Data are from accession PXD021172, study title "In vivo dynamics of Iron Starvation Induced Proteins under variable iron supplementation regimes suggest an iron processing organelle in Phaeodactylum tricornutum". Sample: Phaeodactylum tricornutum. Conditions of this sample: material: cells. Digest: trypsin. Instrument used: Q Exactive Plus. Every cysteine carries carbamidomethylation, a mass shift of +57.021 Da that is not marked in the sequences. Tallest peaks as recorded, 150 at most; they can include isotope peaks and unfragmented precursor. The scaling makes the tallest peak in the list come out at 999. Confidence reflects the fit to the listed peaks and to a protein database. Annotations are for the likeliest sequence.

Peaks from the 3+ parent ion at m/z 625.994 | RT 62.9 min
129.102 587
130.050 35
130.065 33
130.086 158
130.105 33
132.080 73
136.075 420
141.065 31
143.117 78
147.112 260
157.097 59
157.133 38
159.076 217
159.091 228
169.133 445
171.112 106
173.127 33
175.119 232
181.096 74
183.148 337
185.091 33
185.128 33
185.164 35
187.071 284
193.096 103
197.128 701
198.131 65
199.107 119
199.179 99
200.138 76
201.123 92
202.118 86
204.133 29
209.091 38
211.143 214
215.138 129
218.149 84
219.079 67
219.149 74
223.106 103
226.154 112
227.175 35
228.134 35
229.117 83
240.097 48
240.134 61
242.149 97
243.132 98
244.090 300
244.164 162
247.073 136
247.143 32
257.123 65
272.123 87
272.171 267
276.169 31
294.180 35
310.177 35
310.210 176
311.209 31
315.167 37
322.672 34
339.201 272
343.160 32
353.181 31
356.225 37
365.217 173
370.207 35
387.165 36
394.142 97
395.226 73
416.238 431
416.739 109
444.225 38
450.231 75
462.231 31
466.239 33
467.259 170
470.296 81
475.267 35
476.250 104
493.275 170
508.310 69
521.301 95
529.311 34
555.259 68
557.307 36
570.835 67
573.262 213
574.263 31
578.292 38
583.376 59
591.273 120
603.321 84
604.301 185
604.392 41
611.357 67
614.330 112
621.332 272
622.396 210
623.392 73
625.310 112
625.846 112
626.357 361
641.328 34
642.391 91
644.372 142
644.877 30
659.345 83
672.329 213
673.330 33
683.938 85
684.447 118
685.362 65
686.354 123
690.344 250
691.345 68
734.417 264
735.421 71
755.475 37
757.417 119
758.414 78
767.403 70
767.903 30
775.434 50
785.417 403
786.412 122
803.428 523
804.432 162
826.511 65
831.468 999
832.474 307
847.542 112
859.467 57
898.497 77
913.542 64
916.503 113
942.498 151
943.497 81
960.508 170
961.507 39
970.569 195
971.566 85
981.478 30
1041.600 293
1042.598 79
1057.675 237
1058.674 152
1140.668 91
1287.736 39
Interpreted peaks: y1+ +R 175.119 | y2+ +P 272.171 | y4+ +KE 529.311 | y5+ +L 642.391 | y6+ +I 755.475 | y7+ +A 826.511 | y8+ +S 913.542 | y9+ +G 970.569 | y10+ +A 1041.600 | y10++ 521.301 | y11+ +V 1140.668 | y11++ 570.835 | y12+ +F 1287.736 | y12++ 644.372 | y14++ +DM 767.403 | b2+ +DA 187.071 | b3+ +G 244.090 | b4+ +V 343.160 | a2+ 159.076 | a4+ 315.167 | y12++ isotope 644.877 | y14++ isotope 767.903 | y9+ isotope 971.566 | y10+ isotope 1042.598
Possible peptides:
  DAGVDMFVAGSAILKEPR (0.99)
Mods: none
Formula: C82H134N22O26S
Theoretical neutral mass: 1874.9560 Da
Source protein: Ribulose-phosphate 3-epimerase (Rpe, B7FRG3)
Protein's organism: Phaeodactylum tricornutum
Order not fixed by the main ion series: D1-A2, D5-M6, K15-E16
Apparently also in the isolation window: EGFKEVLIEPLQQFAK (3+, m/z 626.01): y1+ 147.112 | y2+ 218.149 | y3+ 365.217 | b4+ 462.231 | y4+ 493.275 | b5+ 591.273 | y5+ 621.332 | b6+ 690.344 | y6+ 734.417 | b7+ 803.428 | y7+ 831.468 | y8+ 960.508